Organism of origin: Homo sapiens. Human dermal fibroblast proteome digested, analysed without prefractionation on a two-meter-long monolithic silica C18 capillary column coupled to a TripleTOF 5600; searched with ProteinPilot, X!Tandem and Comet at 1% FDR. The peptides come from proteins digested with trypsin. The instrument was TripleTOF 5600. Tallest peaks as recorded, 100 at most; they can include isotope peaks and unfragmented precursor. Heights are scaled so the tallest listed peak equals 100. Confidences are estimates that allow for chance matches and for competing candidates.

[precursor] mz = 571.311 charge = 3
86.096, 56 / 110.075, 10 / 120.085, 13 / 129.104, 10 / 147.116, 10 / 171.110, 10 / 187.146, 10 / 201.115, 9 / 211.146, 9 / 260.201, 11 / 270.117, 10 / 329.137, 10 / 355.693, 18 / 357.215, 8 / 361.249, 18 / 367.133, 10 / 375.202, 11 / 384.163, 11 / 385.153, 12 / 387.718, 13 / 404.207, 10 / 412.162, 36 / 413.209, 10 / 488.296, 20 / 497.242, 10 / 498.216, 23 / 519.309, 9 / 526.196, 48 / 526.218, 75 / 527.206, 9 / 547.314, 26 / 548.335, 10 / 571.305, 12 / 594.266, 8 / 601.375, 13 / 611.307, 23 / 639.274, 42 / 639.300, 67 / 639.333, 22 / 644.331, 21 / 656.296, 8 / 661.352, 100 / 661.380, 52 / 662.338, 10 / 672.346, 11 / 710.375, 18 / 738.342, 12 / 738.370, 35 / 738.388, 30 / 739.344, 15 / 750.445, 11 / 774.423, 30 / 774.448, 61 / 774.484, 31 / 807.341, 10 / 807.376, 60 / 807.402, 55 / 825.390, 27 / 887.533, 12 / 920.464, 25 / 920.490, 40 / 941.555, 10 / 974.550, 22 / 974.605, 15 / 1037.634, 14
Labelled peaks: 260.201: y2, 361.249: y3, 547.314: y5, 661.352: y6, 774.423: y7, 387.718: y7 2+, 887.533: y8, 974.550: y9, 412.162: b3, 526.196: b4, 639.300: b5, 738.370: b6, 825.390: b7, 129.104: y1-H2O, 644.331: y6-NH3, 807.376: b7-H2O, 920.464: b8-H2O, 384.163: a3, 571.305: precursor 3+, 86.096: imm(L/I)
Leading candidate: [Gln->pyro-Glu]-QYHNLVSIINGETLK (confident)
Mods: cyclisation to pyroglutamate on the N-terminus
Chemical formula: C77H122N20O24
Matched intensity: 43%
Backbone bonds with an ion: 10 of 14
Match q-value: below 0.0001
Source protein: Matrix-remodeling-associated protein 5 (MXRA5, Q9NR99)
Organism: Homo sapiens